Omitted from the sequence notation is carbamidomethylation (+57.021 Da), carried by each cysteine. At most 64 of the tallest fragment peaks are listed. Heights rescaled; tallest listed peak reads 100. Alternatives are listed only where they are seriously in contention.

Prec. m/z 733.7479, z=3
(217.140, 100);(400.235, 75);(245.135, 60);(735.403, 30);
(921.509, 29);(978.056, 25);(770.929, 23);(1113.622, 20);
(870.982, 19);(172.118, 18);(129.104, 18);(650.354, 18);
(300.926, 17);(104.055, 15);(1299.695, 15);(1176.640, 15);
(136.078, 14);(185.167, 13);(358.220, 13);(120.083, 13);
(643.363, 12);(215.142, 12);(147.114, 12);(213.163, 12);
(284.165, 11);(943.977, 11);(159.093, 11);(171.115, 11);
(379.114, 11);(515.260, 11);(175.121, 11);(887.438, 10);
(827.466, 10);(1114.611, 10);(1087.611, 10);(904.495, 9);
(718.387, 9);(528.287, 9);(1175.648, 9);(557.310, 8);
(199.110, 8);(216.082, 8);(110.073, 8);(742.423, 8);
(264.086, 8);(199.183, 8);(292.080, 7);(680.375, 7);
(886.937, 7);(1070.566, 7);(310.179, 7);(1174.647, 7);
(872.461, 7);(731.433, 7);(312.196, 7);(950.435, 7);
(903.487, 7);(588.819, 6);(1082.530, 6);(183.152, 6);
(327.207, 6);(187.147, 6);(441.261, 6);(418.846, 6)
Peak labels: 175.121 is y1, 400.235 is y3, 515.260 is y4, 643.363 is y5, 742.423 is y6, 1113.622 is y10, 557.310 is y10++, 1299.695 is y11, 650.354 is y11++, 735.403 is y13++, 770.929 is y14++, 827.466 is y15++, 870.982 is y16++, 921.509 is y17++, 978.056 is y18++, 245.135 is b2, 358.220 is b3, 441.261 is b4-H2O, 528.287 is b5-H2O, 217.140 is a2, 171.115 is GL internal, 185.167 is LV-CO internal, 187.147 is IT-CO internal, 213.163 is LV internal, 215.142 is IT internal, 327.207 is NLV internal, 104.055 is immonium M, 159.093 is immonium W
Suggested sequence: MIITSLAGLWGSNLVKDPQR
Certainty: 99%
Runners-up: none
Calculated mass: 2198.1882 Da
Error: +15.3 ppm
Matched intensity: 63%
Taxon: Carnobacterium maltaromaticum
Precursor neutral mass: 2198.222 Da

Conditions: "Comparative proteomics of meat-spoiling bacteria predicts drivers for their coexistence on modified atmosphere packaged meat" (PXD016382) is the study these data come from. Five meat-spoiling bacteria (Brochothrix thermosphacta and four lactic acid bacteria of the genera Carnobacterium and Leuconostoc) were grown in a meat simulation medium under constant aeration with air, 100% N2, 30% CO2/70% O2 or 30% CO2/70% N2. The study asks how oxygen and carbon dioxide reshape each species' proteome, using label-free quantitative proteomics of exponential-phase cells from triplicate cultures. Conditions of this sample: material: bacterial cells; medium: meat simulation medium; time: exponential growth phase. The proteins had been digested by trypsin. Spectra from Q Exactive HF-X, fragmentation method HCD.